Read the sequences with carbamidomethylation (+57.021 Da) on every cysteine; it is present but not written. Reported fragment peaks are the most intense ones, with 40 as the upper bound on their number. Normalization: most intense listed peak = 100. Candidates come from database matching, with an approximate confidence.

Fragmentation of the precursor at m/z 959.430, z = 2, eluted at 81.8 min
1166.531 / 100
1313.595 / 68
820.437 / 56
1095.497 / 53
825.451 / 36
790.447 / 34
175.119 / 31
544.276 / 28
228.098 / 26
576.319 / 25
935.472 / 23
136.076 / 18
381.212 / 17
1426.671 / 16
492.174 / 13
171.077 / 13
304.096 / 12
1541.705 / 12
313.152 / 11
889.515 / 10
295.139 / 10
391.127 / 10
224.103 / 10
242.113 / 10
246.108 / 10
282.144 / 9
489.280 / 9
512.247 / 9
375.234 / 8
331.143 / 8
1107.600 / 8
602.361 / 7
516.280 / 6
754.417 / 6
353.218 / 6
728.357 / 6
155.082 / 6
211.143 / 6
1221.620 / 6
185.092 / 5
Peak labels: y1+ = 175.12, y3+ = 375.23, y4+ = 489.28, y5+ = 602.36, y7+ = 820.44, y8+ = 935.47, y9+ = 1095.50, y10+ = 1166.53, y11+ = 1313.60, y12+ = 1426.67, y13+ = 1541.71, b3+ = 246.11, b5+ = 492.17, b2-H2O+ = 171.08, b3-H2O+ = 228.10, internal-GMD = 304.10, internal-SGMD = 391.13
Best hit: TSGMDLFACDSMLNSLR (0.99)
Formula: C78H128N22O28S3; Calculated monoisotopic mass: 1916.8431 Da; Bond coverage: 12 of 16; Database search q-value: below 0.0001; Neutral mass: 1916.845 Da; Residues whose order the peaks leave open: T1-G3, S11-M12, S15-L16

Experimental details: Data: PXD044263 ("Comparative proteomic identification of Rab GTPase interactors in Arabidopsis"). The origin of the sample is Arabidopsis thaliana. Conditions of this sample: strain: Col-0; material: roots; treatment: naphthyl acetic acid; dose: 5 µM; time: 3 days after treatment (17 days growth); medium: 0.3x Murashige and Skoog, 1% sucrose, liquid; extract: anti-GFP co-immunoprecipitation of crosslinked microsomes. Peptides were produced with trypsin as the protease. Instrument used: Q Exactive.